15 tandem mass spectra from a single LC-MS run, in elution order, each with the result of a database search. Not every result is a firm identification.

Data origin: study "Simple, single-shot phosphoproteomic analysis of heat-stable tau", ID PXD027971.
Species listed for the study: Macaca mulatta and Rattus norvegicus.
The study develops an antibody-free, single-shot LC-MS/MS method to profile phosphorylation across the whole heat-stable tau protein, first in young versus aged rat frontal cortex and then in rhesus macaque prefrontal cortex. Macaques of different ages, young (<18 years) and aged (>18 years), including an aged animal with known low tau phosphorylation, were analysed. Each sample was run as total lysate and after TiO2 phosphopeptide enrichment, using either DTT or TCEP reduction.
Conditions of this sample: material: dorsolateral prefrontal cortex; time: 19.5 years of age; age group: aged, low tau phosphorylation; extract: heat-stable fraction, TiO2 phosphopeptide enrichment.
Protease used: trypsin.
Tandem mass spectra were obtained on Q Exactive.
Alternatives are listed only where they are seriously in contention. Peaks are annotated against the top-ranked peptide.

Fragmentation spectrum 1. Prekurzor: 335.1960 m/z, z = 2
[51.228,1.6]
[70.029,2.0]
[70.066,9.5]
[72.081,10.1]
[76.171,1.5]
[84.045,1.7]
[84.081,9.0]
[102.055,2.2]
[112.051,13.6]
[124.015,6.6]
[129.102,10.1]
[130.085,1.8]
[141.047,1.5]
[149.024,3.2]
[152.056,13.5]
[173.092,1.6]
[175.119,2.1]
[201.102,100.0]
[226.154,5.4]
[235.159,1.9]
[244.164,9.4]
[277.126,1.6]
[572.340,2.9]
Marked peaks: no assignments
ID: no reliable match

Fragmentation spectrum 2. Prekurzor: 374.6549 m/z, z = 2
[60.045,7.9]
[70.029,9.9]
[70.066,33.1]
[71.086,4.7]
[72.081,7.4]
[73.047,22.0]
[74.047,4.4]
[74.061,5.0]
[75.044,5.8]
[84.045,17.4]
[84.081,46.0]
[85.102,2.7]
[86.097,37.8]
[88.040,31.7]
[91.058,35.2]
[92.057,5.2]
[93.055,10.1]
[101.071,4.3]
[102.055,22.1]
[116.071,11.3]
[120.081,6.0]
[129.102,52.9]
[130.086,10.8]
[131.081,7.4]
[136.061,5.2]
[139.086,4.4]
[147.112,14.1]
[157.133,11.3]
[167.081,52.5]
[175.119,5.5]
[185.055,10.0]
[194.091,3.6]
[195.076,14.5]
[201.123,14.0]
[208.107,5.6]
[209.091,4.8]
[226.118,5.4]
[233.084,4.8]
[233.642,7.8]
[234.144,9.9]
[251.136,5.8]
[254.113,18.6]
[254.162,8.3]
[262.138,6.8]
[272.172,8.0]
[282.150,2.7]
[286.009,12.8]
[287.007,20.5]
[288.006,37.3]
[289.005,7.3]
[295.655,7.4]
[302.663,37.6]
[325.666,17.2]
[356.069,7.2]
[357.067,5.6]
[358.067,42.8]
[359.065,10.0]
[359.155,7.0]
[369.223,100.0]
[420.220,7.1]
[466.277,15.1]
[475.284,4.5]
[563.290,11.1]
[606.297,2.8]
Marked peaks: no assignments
ID: not identified

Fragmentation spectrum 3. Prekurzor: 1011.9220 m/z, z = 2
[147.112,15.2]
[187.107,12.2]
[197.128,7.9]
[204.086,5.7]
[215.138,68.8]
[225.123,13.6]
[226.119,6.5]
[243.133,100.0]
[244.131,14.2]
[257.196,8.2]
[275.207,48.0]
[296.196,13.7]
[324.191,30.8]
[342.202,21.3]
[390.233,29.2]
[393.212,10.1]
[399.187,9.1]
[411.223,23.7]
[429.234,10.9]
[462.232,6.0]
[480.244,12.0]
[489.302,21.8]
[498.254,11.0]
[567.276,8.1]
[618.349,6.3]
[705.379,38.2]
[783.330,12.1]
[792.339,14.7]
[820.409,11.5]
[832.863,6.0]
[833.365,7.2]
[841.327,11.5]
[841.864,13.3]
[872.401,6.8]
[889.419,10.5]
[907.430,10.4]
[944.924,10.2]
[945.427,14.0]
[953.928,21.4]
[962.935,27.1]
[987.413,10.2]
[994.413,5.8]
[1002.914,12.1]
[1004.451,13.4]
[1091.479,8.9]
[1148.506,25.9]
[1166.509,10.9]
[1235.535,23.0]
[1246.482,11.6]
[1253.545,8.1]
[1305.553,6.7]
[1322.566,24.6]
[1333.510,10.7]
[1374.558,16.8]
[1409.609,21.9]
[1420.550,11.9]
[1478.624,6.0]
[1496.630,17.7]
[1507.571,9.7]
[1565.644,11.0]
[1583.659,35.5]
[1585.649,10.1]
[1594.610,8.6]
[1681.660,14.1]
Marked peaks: 147.112 = y1, 187.107 = int VS, 215.138 = a2, 225.123 = b2-H2O, 243.133 = b2, 244.131 = int DK, 257.196 = y2-H2O, 275.207 = y2, 324.191 = b3-H2O, 342.202 = b3, 390.233 = y3, 411.223 = b4-H2O, 429.234 = b4, 489.302 = y4, 498.254 = b5-H2O, 618.349 = y5, 705.379 = y6, 792.339 = y16-H3PO4++, 820.409 = y7, 841.327 = y16++, 841.864 = y17-H3PO4++, 889.419 = y8-H3PO4, 962.935 = prec-H3PO4++, 987.413 = y8, 1002.914 = prec-H2O++, 1004.451 = y9-H3PO4, 1091.479 = y10-H3PO4, 1148.506 = y11-H3PO4, 1235.535 = y12-H3PO4, 1246.482 = y11, 1322.566 = y13-H3PO4, 1333.510 = y12, 1409.609 = y14-H3PO4, 1420.550 = y13, 1496.630 = y15-H3PO4, 1507.571 = y14, 1583.659 = y16-H3PO4, 1594.610 = y15, 1681.660 = y16
ID: ELVSSSSSGSDS[+79.9663]DSEVDKK
How sure: low, 60%
Other candidates: ELVSSSSSGS[+79.9663]DSDSEVDKK, very low, 35%

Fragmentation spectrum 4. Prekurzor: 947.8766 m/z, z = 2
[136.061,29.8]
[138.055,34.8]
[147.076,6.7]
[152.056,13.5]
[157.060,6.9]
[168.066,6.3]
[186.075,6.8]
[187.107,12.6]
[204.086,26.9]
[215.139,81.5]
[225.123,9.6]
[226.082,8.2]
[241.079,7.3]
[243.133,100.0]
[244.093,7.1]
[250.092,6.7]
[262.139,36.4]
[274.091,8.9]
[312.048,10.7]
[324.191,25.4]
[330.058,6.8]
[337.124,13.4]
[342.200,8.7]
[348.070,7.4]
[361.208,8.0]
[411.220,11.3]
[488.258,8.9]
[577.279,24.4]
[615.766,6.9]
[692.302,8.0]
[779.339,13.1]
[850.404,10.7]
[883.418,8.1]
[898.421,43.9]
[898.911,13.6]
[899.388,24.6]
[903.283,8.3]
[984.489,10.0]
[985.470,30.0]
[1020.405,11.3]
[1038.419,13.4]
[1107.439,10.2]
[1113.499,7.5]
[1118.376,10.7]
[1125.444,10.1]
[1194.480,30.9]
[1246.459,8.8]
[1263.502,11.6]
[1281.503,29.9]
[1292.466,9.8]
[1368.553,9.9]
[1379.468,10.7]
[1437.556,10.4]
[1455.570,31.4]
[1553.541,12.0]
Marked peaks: 187.107 = int VS, 215.139 = a2, 225.123 = b2-H2O, 243.133 = b2, 262.139 = y2, 324.191 = b3-H2O, 342.200 = b3, 361.208 = y3, 411.220 = b4-H2O, 577.279 = y5, 692.302 = y6, 779.339 = y7, 1020.405 = y10-H2O, 1038.419 = y10, 1107.439 = y11-H2O, 1125.444 = y11, 1194.480 = y12-H3PO4, 1281.503 = y13-H3PO4, 1379.468 = y13, 1455.570 = y15-H3PO4, 1553.541 = y15
ID: ELVSSSS[+79.9663]SGSDSDSEVDK
How sure: low, 60%
Other candidates: ELVSSSSS[+79.9663]GSDSDSEVDK, very low, 25%; ELVSSSSSGS[+79.9663]DSDSEVDK, very low, 10%

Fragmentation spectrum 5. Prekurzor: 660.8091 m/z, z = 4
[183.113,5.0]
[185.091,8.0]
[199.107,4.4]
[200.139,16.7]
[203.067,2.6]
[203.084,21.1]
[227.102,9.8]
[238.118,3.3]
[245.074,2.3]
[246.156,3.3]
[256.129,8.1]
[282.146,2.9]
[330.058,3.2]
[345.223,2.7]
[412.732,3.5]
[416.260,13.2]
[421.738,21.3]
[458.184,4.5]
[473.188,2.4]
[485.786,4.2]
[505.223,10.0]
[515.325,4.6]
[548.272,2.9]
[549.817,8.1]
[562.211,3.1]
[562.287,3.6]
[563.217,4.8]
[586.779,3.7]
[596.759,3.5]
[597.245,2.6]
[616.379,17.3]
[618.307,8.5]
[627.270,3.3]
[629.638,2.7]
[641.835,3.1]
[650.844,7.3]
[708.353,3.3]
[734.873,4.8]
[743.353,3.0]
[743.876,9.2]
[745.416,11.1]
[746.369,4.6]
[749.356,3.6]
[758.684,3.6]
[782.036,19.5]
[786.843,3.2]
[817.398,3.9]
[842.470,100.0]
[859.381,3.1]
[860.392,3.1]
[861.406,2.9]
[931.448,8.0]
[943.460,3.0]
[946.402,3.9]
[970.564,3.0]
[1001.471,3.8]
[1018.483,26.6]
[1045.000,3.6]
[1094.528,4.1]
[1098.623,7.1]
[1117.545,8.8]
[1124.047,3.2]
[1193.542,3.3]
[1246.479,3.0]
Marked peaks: 183.113 = b2-NH3, 185.091 = int PS, 199.107 = int PE-CO, 200.139 = b2, 203.067 = int SD, 227.102 = int PE, 238.118 = int APS-H2O, 246.156 = y2, 256.129 = int APS, 345.223 = y3, 412.732 = y8-H2O++, 416.260 = y4, 421.738 = y8++, 458.184 = int PSASD, 485.786 = y9++, 515.325 = y5, 549.817 = y11++, 616.379 = y6, 641.835 = y13-H2O++, 650.844 = y13++, 708.353 = y14++, 734.873 = y15-H2O++, 743.876 = y15++, 745.416 = y7, 786.843 = b17-H3PO4++, 842.470 = y8, 859.381 = b9, 860.392 = b9 M+1, 943.460 = y19-H3PO4++, 970.564 = y9, 1098.623 = y11
ID: KAPSASDSDS[+79.9663]KADSDGAKPETVAVAR
How sure: medium, 70%
Other candidates: KAPSASDSDSKADS[+79.9663]DGAKPETVAVAR, very low, 10%; KAPSASDS[+79.9663]DSKADSDGAKPETVAVAR, very low, 10%

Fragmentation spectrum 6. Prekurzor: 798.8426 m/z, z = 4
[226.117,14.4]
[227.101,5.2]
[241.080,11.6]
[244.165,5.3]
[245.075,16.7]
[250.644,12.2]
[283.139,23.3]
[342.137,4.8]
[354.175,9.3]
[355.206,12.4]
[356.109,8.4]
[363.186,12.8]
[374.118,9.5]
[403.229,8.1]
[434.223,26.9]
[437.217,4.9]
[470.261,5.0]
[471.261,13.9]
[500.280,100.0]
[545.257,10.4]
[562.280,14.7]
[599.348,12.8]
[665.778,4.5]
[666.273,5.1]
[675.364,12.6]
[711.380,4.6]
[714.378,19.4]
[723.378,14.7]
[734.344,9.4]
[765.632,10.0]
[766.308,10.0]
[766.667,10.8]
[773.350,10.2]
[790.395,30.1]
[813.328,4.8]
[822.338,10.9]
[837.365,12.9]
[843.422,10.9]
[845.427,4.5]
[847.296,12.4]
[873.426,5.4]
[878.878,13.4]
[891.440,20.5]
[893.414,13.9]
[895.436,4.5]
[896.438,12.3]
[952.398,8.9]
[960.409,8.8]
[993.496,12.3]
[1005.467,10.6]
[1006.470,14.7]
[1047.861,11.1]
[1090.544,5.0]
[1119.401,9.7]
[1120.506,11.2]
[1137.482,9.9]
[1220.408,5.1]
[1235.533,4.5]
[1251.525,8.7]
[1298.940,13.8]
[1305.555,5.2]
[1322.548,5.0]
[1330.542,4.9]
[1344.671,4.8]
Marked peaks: 342.137 = b4-H2O, 363.186 = y3, 434.223 = y4, 437.217 = y8-H2O++, 545.257 = y5-NH3, 562.280 = y5, 665.778 = b13++, 666.273 = b13++ M+1, 675.364 = y6, 773.350 = b16-H3PO4++, 790.395 = y7, 813.328 = b16-H2O++, 822.338 = b16++, 873.426 = y8-H2O, 878.878 = b17++, 891.440 = y8, 1005.467 = y9, 1006.470 = b11-H3PO4, 1120.506 = y10, 1235.533 = y11, 1305.555 = y12-NH3, 1322.548 = y12, 1330.542 = b13
ID: GSSQPASHKGS[+79.9663]PEPSEINSDDNTDLQASEK
How sure: low, 55%
Other candidates: GSS[+79.9663]QPASHKGSPEPSEINSDDNTDLQASEK, very low, 10%; GSSQPAS[+79.9663]HKGSPEPSEINSDDNTDLQASEK, very low, 10%; GS[+79.9663]SQPASHKGSPEPSEINSDDNTDLQASEK, very low, 10%

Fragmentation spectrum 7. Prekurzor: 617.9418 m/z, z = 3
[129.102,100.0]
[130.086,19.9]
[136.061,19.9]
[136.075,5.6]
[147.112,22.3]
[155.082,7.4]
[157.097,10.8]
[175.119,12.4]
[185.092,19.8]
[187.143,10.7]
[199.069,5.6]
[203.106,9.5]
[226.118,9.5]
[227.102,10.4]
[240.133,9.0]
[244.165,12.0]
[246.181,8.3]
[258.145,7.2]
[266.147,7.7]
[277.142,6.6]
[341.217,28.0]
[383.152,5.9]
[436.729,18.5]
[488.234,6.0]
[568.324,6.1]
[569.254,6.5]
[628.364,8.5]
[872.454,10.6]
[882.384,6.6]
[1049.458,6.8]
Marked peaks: 129.102 = y1-H2O, 130.086 = y1-NH3, 147.112 = y1, 157.097 = a2, 185.092 = b2, 227.102 = int PE, 244.165 = y2, 258.145 = y5++, 341.217 = y3, 436.729 = y8++, 569.254 = b6-H3PO4, 628.364 = y6, 872.454 = y8, 882.384 = b9-H3PO4
ID: SPSDLS[+79.9663]PESPM[+15.9949]LSSPPK
How sure: medium, 75%
Other candidates: SPSDLSPES[+79.9663]PM[+15.9949]LSSPPK, very low, 15%; SPS[+79.9663]DLSPESPM[+15.9949]LSSPPK, very low, 10%

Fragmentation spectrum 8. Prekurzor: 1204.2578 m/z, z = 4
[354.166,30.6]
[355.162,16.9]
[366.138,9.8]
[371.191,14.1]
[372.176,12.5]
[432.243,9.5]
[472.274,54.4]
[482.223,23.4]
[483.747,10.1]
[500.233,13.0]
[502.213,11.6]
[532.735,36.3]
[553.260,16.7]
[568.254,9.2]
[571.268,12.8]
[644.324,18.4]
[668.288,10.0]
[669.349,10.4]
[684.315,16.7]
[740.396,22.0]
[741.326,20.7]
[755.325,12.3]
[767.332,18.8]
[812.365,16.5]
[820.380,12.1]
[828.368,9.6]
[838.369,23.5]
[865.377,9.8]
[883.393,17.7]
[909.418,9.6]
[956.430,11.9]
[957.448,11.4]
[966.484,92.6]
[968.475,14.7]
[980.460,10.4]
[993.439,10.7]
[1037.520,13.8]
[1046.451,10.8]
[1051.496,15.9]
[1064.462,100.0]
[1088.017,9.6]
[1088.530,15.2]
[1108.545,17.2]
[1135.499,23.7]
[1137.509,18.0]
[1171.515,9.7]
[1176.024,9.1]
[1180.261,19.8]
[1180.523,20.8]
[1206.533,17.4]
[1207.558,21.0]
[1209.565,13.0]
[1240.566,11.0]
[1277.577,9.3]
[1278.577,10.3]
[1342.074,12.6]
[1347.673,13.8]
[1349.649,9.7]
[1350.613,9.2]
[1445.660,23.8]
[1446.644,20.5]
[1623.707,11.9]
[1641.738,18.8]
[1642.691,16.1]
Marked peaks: no assignments
ID: unidentified

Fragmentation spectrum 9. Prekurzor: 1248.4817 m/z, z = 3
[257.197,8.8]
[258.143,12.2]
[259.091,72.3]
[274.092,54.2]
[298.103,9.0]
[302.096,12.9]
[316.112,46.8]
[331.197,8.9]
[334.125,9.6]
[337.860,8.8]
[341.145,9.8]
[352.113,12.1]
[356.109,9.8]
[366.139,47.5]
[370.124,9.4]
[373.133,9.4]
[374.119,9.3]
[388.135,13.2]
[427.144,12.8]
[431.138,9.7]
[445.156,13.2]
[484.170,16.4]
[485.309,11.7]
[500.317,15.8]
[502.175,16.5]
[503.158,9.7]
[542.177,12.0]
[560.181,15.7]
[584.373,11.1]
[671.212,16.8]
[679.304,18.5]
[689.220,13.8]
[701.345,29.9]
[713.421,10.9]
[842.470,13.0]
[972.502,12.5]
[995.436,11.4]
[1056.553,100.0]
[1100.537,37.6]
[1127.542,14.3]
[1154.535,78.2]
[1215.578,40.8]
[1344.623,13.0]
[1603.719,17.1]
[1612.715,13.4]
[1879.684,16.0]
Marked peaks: no assignments
ID: not identified

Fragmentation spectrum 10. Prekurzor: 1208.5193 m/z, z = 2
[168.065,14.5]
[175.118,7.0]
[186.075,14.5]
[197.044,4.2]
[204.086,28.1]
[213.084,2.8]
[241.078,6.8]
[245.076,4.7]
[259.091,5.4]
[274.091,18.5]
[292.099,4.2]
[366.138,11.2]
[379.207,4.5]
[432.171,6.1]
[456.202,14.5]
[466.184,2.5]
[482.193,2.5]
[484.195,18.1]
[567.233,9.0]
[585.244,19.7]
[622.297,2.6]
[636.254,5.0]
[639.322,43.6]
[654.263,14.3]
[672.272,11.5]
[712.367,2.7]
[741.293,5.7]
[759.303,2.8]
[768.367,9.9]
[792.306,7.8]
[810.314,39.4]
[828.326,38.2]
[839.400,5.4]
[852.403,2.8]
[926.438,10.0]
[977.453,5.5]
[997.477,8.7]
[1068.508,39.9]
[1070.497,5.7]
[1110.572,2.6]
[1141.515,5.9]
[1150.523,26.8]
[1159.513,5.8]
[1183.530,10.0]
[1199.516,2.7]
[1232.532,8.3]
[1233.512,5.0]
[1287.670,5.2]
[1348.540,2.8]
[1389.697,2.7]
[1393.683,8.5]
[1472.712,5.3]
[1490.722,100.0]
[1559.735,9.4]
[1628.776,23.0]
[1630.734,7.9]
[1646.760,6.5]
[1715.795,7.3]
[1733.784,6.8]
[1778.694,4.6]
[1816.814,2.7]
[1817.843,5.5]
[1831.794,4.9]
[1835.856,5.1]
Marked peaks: no assignments
ID: no confident match

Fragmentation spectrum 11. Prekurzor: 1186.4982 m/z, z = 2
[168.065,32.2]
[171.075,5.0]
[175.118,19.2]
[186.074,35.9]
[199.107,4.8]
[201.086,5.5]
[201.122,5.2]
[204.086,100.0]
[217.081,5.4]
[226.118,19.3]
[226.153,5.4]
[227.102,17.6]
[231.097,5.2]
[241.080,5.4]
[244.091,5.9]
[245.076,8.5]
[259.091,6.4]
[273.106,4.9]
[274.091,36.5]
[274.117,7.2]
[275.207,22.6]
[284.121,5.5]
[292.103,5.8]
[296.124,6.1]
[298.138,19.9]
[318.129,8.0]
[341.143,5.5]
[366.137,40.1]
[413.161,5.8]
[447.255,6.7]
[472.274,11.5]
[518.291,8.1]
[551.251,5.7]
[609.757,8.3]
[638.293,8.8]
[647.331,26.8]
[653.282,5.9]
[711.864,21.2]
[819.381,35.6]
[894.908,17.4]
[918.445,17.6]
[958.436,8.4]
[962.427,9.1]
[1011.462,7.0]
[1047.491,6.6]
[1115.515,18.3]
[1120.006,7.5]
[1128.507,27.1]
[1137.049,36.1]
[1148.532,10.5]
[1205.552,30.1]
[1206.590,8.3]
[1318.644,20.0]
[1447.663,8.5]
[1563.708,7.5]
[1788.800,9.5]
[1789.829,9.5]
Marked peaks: 244.091 = int AGD, 275.207 = y2, 298.138 = b3-H2O, 447.255 = y4, 518.291 = y5, 647.331 = y6, 819.381 = y8, 894.908 = y17++, 918.445 = y9, 1047.491 = y10, 1148.532 = y11, 1205.552 = y12, 1318.644 = y13, 1447.663 = y14, 1788.800 = y17
ID: DSLTS[+79.9663]PEDELGTEVGDEAGDKK
How sure: low, 45%
Other candidates: DS[+79.9663]LTSPEDELGTEVGDEAGDKK, very low, 25%; DSLT[+79.9663]SPEDELGTEVGDEAGDKK, very low, 20%

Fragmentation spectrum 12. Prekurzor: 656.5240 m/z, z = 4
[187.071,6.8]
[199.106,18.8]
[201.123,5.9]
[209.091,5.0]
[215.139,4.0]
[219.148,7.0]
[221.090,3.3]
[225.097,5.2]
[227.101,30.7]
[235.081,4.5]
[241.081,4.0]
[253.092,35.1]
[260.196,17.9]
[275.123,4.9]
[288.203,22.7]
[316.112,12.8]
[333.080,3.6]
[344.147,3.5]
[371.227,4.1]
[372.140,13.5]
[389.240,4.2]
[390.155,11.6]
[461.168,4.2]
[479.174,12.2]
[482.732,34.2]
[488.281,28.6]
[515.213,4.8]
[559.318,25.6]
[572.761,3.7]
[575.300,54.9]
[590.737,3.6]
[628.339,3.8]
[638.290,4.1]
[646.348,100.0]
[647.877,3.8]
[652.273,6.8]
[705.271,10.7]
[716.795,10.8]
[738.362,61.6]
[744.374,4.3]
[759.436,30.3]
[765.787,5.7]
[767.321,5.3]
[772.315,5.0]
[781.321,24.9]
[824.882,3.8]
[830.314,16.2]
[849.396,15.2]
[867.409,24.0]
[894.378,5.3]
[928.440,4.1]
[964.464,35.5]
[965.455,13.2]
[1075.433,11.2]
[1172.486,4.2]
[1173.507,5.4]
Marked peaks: 187.071 = int GE, 199.106 = int EP-CO, 209.091 = int EP-H2O, 221.090 = int YG, 225.097 = a2, 227.101 = int EP, 235.081 = b2-H2O, 253.092 = b2, 260.196 = y2, 275.123 = int HH, 316.112 = int GEE, 371.227 = y3-H2O, 372.140 = b3-H2O, 389.240 = y3, 390.155 = b3, 479.174 = int EYGE, 482.732 = y8++, 575.300 = y5, 652.273 = prec-NH3++++, 705.271 = int PEYGEE, 716.795 = b12-H3PO4++, 738.362 = y6, 765.787 = b12++, 781.321 = b13-H3PO4++, 830.314 = b13++, 849.396 = y7-H2O, 867.409 = y7, 894.378 = b15-H3PO4++, 964.464 = y8
ID: DHHSTHYRAS[+79.9663]EEEPEYGEEIK
How sure: very low, 35%
Other candidates: DHHS[+79.9663]THYRASEEEPEYGEEIK, very low, 35%; DHHST[+79.9663]HYRASEEEPEYGEEIK, very low, 20%

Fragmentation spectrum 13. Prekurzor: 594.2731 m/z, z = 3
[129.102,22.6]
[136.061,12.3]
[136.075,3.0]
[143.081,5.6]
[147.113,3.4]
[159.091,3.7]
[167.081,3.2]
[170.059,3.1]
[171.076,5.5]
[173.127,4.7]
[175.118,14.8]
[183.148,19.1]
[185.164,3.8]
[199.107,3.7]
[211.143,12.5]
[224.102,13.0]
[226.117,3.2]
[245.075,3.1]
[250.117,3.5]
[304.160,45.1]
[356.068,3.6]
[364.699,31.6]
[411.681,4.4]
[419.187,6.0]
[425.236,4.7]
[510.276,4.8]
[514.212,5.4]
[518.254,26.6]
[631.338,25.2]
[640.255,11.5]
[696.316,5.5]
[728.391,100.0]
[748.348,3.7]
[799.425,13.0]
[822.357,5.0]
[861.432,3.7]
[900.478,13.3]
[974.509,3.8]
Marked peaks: 171.076 = b2-H3PO4, 175.118 = y1, 183.148 = int PL-CO, 199.107 = int PT, 211.143 = int PL, 245.075 = int ED, 304.160 = y2, 364.699 = y6++, 419.187 = y3, 425.236 = int PLVD, 514.212 = int PTAED, 518.254 = y4, 631.338 = y5, 728.391 = y6, 799.425 = y7, 900.478 = y8
ID: ST[+79.9663]PTAEDVTAPLVDER
How sure: medium, 65%
Other candidates: S[+79.9663]TPTAEDVTAPLVDER, very low, 25%; STPT[+79.9663]AEDVTAPLVDER, very low, 5%

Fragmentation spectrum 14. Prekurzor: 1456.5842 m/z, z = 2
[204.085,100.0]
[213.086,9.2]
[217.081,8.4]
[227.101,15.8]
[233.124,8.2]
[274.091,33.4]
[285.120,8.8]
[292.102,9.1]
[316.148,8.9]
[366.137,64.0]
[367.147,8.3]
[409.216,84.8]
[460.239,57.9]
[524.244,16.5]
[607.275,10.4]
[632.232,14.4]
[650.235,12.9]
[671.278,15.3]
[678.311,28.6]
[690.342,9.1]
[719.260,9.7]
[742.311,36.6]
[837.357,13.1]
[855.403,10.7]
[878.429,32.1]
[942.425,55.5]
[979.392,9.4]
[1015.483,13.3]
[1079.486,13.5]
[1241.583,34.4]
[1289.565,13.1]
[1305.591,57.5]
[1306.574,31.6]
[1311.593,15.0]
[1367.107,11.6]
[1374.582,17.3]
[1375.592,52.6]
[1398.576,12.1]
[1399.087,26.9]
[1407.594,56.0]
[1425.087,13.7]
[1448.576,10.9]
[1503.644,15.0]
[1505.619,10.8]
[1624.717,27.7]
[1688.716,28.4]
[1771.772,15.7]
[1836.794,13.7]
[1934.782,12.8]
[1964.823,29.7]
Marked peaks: 217.081 = b2, 409.216 = y3, 524.244 = y4, 607.275 = y5-CH4SO, 632.232 = b6-H2O, 650.235 = b6, 671.278 = y5, 678.311 = y6-CH4SO, 719.260 = b7-H2O, 742.311 = y6, 855.403 = y7, 878.429 = y8-CH4SO, 942.425 = y8, 979.392 = b9, 1015.483 = y9-CH4SO, 1079.486 = y9, 1241.583 = y11-CH4SO, 1305.591 = y11, 1374.582 = y12-H3PO4, 1407.594 = prec-H3PO4++, 1503.644 = y13-H3PO4, 1688.716 = y15-H3PO4, 1964.823 = y17-H3PO4
ID: SEQSSMSIEFGQES[+79.9663]PEHSLAM[+15.9949]DFSR
How sure: fairly high, 90%
Other candidates: none

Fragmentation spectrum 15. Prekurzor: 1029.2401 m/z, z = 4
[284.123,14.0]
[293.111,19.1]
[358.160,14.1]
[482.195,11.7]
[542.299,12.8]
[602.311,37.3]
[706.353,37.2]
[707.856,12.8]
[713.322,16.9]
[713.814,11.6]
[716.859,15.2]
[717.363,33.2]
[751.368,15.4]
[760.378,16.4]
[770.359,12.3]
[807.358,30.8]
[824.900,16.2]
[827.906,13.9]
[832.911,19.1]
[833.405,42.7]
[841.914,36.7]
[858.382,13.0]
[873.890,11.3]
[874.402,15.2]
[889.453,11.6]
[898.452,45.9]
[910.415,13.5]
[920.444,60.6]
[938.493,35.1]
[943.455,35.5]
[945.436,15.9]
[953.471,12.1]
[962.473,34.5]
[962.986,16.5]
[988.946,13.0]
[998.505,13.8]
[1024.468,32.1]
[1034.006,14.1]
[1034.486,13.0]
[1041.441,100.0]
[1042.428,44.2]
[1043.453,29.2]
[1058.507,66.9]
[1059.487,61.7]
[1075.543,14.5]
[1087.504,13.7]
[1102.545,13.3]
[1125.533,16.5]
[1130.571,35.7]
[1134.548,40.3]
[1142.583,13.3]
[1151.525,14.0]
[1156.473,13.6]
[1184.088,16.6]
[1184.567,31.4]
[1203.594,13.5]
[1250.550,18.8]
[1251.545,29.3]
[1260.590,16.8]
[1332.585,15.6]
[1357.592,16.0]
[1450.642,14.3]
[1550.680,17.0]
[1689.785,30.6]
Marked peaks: no assignments
ID: none found